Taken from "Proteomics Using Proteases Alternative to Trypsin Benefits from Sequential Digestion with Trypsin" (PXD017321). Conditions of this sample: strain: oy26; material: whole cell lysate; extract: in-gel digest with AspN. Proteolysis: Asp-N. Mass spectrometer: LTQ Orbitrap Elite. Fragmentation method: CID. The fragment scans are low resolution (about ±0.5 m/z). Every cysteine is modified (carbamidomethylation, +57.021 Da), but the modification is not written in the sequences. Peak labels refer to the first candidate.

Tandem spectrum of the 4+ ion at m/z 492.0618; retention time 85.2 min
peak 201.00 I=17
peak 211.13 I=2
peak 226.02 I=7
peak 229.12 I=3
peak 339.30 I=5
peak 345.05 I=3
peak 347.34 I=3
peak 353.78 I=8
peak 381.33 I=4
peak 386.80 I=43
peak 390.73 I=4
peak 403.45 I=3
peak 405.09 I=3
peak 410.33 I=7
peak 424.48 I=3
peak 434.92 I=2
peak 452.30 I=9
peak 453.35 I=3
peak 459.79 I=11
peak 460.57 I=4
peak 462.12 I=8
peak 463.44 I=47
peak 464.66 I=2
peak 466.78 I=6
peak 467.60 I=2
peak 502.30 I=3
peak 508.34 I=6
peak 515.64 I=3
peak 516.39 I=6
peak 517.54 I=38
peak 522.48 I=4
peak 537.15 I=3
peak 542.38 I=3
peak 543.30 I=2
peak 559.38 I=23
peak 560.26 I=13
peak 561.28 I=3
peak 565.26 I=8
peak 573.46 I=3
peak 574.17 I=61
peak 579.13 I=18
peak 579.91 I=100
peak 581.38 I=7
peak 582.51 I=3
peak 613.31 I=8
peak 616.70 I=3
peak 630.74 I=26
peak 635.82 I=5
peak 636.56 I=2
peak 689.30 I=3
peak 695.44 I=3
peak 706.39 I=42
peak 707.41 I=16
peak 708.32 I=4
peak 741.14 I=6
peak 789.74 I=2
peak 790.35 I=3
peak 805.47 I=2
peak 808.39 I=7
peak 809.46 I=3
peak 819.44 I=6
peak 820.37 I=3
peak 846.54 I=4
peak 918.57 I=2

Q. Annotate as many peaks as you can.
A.
y4 502.30
y5 +G 559.38
y6 +F 706.39
y7 +L 819.44
y8^2 +I 466.78
y10^2 +PQ 579.13
y10^3 386.80
b2 +DL 229.12
b6 695.44
b7 +L 808.39
b9^2 +PQ 517.54
b10^2 +I 574.17
b11^2 +L 630.74
b2-H2O 211.13
a2 201.00
y6 isotope 707.41
b7 isotope 809.46
y7 isotope 820.37

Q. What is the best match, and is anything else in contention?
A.
1. DLKKPLLPQILFGNIKK (firm)

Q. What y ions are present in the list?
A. y4, y5, y6, y7, y8 and y10.